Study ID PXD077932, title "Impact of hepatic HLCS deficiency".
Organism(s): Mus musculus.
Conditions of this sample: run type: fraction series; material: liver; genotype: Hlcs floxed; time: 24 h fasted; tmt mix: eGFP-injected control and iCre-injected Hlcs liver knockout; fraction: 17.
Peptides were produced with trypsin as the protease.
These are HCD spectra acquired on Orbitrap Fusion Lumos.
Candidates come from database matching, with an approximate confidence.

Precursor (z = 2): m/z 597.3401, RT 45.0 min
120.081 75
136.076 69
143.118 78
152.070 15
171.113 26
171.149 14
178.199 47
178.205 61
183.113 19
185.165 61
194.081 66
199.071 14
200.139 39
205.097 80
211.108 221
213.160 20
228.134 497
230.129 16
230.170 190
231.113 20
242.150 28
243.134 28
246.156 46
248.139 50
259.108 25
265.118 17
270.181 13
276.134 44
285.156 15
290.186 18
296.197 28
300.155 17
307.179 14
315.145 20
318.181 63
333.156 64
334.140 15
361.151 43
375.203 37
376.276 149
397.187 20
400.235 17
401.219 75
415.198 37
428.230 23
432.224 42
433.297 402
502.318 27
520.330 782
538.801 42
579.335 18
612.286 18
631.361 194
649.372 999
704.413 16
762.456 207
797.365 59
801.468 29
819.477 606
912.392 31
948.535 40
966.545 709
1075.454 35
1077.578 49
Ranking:
1. VQFGIESGK(tmt) | 0.99
PTMs: a TMT 6/10/11-plex tag on K9
Chemical formula: C51[13C]4H89N12[15N]O16
Monoisotopic mass: 1192.6655 Da
Share of listed intensity explained: 85%
Bonds covered: 7 of 8
Taxon: Mus musculus
Fragment matches:
m/z 120.081: imm(F)
m/z 143.118: internal GI-CO
m/z 171.113: internal GI
m/z 200.139: a2
m/z 205.097: internal FG
m/z 211.108: b2-NH3
m/z 228.134: b2
m/z 230.170: whole tag
m/z 243.134: internal IE
m/z 248.139: internal QF-CO
m/z 276.134: internal QF
m/z 300.155: internal GIE
m/z 318.181: internal FGI
m/z 333.156: internal QFG
m/z 375.203: b3
m/z 376.276: y1
m/z 415.198: b4-NH3
m/z 432.224: b4
m/z 433.297: y2
m/z 502.318: y3-H2O
m/z 520.330: y3
m/z 538.801: y8-H2O^2
m/z 631.361: y4-H2O
m/z 649.372: y4
m/z 762.456: y5
m/z 801.468: y6-H2O
m/z 819.477: y6
m/z 948.535: y7-H2O
m/z 966.545: y7
m/z 1077.578: y8-NH3